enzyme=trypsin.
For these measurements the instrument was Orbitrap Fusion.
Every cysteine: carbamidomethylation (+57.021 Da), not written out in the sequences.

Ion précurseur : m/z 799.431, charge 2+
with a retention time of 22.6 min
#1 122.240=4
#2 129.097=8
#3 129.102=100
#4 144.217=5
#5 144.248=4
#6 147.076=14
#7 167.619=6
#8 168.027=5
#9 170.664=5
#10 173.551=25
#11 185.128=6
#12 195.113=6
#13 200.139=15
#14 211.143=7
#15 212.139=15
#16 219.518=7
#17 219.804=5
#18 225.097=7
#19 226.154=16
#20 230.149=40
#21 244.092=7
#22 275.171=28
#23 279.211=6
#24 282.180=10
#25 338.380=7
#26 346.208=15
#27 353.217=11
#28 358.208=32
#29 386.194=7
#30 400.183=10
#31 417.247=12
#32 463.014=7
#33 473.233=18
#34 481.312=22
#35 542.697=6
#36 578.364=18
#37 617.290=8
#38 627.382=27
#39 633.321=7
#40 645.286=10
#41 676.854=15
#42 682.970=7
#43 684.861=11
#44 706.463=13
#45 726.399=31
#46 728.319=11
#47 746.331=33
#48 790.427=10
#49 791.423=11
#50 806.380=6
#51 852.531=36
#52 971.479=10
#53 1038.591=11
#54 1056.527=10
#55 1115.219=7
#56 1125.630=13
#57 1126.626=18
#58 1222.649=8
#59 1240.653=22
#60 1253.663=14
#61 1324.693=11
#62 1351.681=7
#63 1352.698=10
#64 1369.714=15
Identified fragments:
- 147.076: y1+ +Q
- 275.171: y2+ +K
- 346.208: y3+ +A
- 417.247: y4+ +A
- 627.382: y6+ +PL
- 852.531: y8+ +PK
- 1038.591: y10+ +GE
- 1125.630: y11+ +S
- 1240.653: y12+ +D
- 684.861: y13++ +Q
- 230.149: b2+ +TK
- 358.208: b3+ +Q
- 473.233: b4+ +D
- 617.290: b6+ +SG
- 746.331: b7+ +E
- 971.479: b9+ +PK
- 726.399: b14++
- 1222.649: y12-H2O+
- 1351.681: y13-NH3+
- 212.139: b2-H2O+
- 728.319: b7-H2O+
- 790.427: prec-H2O++
- 185.128: int LA
- 200.139: int AK
- 211.143: int PL
- 226.154: int PK
- 244.092: int QD
- 282.180: int PLA
- 353.217: int PLAA
- 481.312: int PLAAK
- 578.364: int PKPLAA
- 1126.626: y11+ iso1
Putative peptide: TKQDSGEPKPLAAKQ
Assignment confidence: 99%
Close rivals: -
Modified residues: none
Elemental formula: C68H116N20O24
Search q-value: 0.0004
Neutral mass: 1596.847 Da